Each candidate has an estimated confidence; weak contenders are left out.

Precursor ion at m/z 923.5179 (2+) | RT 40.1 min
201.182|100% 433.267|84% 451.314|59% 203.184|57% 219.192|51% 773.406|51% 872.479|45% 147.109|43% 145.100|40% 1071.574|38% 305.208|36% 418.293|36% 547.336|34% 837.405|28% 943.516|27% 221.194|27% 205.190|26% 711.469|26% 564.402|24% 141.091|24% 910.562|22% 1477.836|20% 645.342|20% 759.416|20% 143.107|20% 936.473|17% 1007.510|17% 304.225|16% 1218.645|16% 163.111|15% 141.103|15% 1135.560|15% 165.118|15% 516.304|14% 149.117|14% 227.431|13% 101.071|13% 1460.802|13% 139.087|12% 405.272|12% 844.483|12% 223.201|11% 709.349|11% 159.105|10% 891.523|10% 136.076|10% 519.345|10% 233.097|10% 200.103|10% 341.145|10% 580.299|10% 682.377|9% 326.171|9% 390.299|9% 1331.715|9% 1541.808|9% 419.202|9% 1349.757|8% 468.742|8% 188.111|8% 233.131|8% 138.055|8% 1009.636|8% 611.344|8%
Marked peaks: 101.07 -> imm Q; 405.27 -> a1+; 433.27 -> b1+; 451.31 -> y1+; 516.30 -> b2-CH4SO+; 564.40 -> y2+; 580.30 -> b2+; 709.35 -> b3+; 711.47 -> y3+; 773.41 -> b4-CH4SO+; 837.41 -> b4+; 872.48 -> b5-CH4SO+; 891.52 -> precursor-CH4SO++; 910.56 -> y5+; 936.47 -> b5+; 943.52 -> b6-CH4SO+; 1007.51 -> b6+; 1009.64 -> y6+; 1071.57 -> b7-CH4SO+; 1135.56 -> b7+; 1218.65 -> b8-CH4SO+; 1331.72 -> b9-CH4SO+
Proposed peptide: (itraq8)-QM(ox)EQVAQFLK(itraq8)
Confidence: high
Mods: an iTRAQ 8-plex tag on the N-terminus, oxidation on M2 and an iTRAQ 8-plex tag on K10; Formula: C68[13C]14H136N20[15N]2O23S; Mass error: -3.6 ppm; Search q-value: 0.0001; Order taken from the database: none

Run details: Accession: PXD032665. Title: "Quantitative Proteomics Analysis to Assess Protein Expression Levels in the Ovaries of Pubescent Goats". Taxonomy: Capra hircus. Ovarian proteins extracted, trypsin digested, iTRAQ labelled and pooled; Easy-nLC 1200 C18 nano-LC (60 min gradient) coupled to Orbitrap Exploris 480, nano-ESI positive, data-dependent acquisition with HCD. Sample details: strain: Anhui white goat; material: ovary; itraq mix: prepubertal and pubertal ovaries. Proteolysis: trypsin.